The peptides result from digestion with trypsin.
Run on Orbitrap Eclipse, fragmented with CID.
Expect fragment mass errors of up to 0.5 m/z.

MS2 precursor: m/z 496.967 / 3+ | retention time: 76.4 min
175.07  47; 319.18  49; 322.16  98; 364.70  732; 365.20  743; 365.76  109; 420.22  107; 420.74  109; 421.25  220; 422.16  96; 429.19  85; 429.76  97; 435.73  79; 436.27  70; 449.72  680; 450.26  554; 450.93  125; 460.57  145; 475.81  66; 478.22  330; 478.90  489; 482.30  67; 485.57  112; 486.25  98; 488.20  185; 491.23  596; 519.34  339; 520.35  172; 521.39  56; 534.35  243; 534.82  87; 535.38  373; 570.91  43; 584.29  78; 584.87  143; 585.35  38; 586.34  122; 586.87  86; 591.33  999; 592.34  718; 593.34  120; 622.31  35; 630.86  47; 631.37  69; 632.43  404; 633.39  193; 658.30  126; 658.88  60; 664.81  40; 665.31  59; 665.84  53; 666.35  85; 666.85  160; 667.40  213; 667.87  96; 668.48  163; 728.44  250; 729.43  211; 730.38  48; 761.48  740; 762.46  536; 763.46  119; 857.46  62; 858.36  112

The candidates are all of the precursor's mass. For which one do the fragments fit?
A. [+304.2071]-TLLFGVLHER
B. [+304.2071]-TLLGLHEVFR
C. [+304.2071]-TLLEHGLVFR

Select C ([+304.2071]-TLLEHGLVFR). Count the b and y ions that match: 8 for A, 11 for B and 18 for C.

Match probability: 99%
Explained peaks: 175.07 -> y1; 322.16 -> y2; 421.25 -> y3; 534.35 -> y4; 591.33 -> y5; 728.44 -> y6; 365.20 -> y6++; 857.46 -> y7; 429.19 -> y7++; 486.25 -> y8++; 519.34 -> b2; 632.43 -> b3; 761.48 -> b4; 449.72 -> b5++; 478.22 -> b6++; 534.82 -> b7++; 584.29 -> b8++; 491.23 -> precursor-H2O+++; 633.39 -> b3 iso1